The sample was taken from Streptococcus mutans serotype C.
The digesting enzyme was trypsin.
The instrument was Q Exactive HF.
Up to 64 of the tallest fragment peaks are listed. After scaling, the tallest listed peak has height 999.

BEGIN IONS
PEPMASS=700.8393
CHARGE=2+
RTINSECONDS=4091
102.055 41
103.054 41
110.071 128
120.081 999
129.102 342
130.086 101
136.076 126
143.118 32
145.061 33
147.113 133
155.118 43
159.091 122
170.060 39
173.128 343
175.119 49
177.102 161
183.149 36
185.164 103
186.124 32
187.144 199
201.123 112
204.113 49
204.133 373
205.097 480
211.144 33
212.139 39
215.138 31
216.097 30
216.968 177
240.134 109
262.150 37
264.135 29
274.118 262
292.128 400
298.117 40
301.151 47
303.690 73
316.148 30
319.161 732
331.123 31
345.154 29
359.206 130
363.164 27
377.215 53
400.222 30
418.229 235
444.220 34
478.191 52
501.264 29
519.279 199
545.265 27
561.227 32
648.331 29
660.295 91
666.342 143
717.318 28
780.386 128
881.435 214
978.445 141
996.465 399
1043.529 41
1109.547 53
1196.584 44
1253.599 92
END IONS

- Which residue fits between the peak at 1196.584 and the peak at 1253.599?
  Observed difference: 57.015. Matching residue: glycine (G). Residue mass: 57.021.

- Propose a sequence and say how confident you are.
  FGSIDTNFTVN[Deamidated]GK - 99%

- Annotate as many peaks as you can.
  120.081 = immonium F | 129.102 = y1-H2O | 130.086 = y1-NH3 | 145.061 = GS internal | 147.113 = y1 | 173.128 = SI-CO internal | 177.102 = a2 | 186.124 = y2-H2O | 201.123 = SI internal | 204.133 = y2 | 205.097 = b2 | 216.097 = TN internal | 264.135 = a3 | 274.118 = b3-H2O | 292.128 = b3 | 301.151 = y3-H2O | 316.148 = SID internal | 319.161 = y3 | 331.123 = DTN internal | 345.154 = TNF-H2O internal | 363.164 = TNF internal | 400.222 = y4-H2O | 418.229 = y4 | 478.191 = DTNF internal | 501.264 = y5-H2O | 519.279 = y5 | 648.331 = y6-H2O | 666.342 = y6 | 717.318 = b7-H2O | 780.386 = y7 | 881.435 = y8 | 978.445 = y9-H2O | 996.465 = y9 | 1109.547 = y10 | 1196.584 = y11 | 1253.599 = y12

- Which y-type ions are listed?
  y1, y2, y3, y4, y5, y6, y7, y8, y9, y10, y11 and y12.